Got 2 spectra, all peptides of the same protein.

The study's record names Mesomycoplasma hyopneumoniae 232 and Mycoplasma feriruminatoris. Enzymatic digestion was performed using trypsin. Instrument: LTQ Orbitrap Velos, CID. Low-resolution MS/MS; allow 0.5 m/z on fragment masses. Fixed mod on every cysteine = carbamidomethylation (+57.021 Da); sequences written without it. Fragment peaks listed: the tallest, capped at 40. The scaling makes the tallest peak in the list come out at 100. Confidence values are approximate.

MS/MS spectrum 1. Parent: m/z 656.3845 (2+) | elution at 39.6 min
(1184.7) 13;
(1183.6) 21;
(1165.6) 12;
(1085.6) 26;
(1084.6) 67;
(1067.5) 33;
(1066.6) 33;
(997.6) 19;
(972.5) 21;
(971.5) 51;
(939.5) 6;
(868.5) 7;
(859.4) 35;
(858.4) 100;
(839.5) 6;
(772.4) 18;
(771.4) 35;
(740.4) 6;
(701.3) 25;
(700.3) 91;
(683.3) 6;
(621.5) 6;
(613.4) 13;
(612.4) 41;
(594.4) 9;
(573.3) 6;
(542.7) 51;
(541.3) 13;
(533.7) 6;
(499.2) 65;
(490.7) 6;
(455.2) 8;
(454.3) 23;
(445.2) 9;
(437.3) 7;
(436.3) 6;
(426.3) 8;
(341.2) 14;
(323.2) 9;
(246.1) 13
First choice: KVIISAPAGNDVK (99%)
Assigned peaks:
(1184.7) 13 (y12 isotope);
(1183.6) 21 (y12);
(1165.6) 12 (b12);
(1085.6) 26 (y11 isotope);
(1084.6) 67 (y11);
(1067.5) 33 (y11-NH3);
(1066.6) 33 (b11);
(997.6) 19 (n/a);
(972.5) 21 (y10 isotope);
(971.5) 51 (y10);
(939.5) 6 (n/a);
(868.5) 7 (n/a);
(859.4) 35 (y9 isotope);
(858.4) 100 (y9);
(839.5) 6 (n/a);
(772.4) 18 (y8 isotope);
(771.4) 35 (y8);
(740.4) 6 (n/a);
(701.3) 25 (y7 isotope);
(700.3) 91 (y7);
(683.3) 6 (y7-NH3);
(621.5) 6 (n/a);
(613.4) 13 (b6 isotope);
(612.4) 41 (b6);
(594.4) 9 (b6-H2O);
(573.3) 6 (n/a);
(542.7) 51 (y11++);
(541.3) 13 (b5);
(533.7) 6 (n/a);
(499.2) 65 (n/a);
(490.7) 6 (n/a);
(455.2) 8 (b4 isotope);
(454.3) 23 (b4);
(445.2) 9 (n/a);
(437.3) 7 (b4-NH3);
(436.3) 6 (b4-H2O);
(426.3) 8 (a4);
(341.2) 14 (b3);
(323.2) 9 (b3-H2O);
(246.1) 13 (y2)

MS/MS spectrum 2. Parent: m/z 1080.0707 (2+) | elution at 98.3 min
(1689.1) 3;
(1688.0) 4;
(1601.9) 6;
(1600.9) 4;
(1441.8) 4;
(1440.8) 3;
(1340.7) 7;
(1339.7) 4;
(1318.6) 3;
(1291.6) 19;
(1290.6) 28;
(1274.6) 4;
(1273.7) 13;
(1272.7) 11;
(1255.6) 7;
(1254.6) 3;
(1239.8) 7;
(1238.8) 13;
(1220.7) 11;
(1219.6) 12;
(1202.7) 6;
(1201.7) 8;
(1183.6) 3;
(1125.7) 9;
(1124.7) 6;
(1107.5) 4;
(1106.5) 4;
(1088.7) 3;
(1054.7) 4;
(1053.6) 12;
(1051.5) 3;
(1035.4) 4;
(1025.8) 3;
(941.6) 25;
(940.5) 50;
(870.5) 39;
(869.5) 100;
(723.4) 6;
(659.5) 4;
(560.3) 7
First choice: ILSSASCTTNALAPLVNALDK (99%)
Assigned peaks:
(1689.1) 3 (y16 isotope);
(1688.0) 4 (y16);
(1601.9) 6 (n/a);
(1600.9) 4 (y15);
(1441.8) 4 (n/a);
(1440.8) 3 (y14);
(1340.7) 7 (n/a);
(1339.7) 4 (y13);
(1318.6) 3 (n/a);
(1291.6) 19 (b13 isotope);
(1290.6) 28 (b13);
(1274.6) 4 (b13-NH3 isotope);
(1273.7) 13 (b13-NH3);
(1272.7) 11 (b13-H2O);
(1255.6) 7 (n/a);
(1254.6) 3 (n/a);
(1239.8) 7 (y12 isotope);
(1238.8) 13 (y12);
(1220.7) 11 (n/a);
(1219.6) 12 (b12);
(1202.7) 6 (n/a);
(1201.7) 8 (b12-H2O);
(1183.6) 3 (n/a);
(1125.7) 9 (n/a);
(1124.7) 6 (y11);
(1107.5) 4 (n/a);
(1106.5) 4 (b11);
(1088.7) 3 (n/a);
(1054.7) 4 (y10 isotope);
(1053.6) 12 (y10);
(1051.5) 3 (n/a);
(1035.4) 4 (b10);
(1025.8) 3 (n/a);
(941.6) 25 (y9 isotope);
(940.5) 50 (y9);
(870.5) 39 (y8 isotope);
(869.5) 100 (y8);
(723.4) 6 (n/a);
(659.5) 4 (y6);
(560.3) 7 (y5)

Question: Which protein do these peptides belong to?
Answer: Glyceraldehyde-3-phosphate dehydrogenase (gap, Q602B4, Mesomycoplasma hyopneumoniae).

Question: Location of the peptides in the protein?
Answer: KVIISAPAGNDVK (121-133), ILSSASCTTNALAPLVNALDK (150-170).

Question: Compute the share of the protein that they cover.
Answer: That is 34 of 336 residues, so 10%.